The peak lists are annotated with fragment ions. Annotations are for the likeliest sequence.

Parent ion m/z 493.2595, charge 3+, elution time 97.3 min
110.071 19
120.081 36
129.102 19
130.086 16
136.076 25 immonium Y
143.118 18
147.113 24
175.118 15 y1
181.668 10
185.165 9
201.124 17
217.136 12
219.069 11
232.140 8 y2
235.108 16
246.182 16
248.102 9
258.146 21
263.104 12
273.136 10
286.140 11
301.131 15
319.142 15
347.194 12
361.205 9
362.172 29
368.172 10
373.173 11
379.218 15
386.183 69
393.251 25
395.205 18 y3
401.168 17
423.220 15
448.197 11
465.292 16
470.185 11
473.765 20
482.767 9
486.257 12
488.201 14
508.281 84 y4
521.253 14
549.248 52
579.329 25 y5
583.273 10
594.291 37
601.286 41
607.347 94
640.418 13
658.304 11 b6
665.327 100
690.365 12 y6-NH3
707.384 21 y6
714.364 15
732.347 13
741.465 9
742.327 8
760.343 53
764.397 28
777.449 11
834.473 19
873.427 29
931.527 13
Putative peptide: TEQADLLQALYGR (99%)
Mods: none; Monoisotopic mass: 1476.7573 Da; Error: -0.4 ppm; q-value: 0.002; Species: Mycobacterium tuberculosis; Precursor neutral mass: 1476.757 Da; Order not fixed by the main ion series: T1-L6
Likely also present: TFHYPGGLVDFVK (3+, m/z 493.93): 147.113 -> y1, 246.182 -> y2, 386.183 -> b3, 393.251 -> y3, 549.248 -> b4, 607.347 -> y5, 760.343 -> b7, 777.449 -> y7, 834.473 -> y8, 873.427 -> b8, 931.527 -> y9

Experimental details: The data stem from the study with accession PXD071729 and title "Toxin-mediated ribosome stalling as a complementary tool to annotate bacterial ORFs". The sample was sourced from Mycobacterium tuberculosis H37Rv. Proteolytic enzyme: trypsin. Note that the instrument was Orbitrap Eclipse.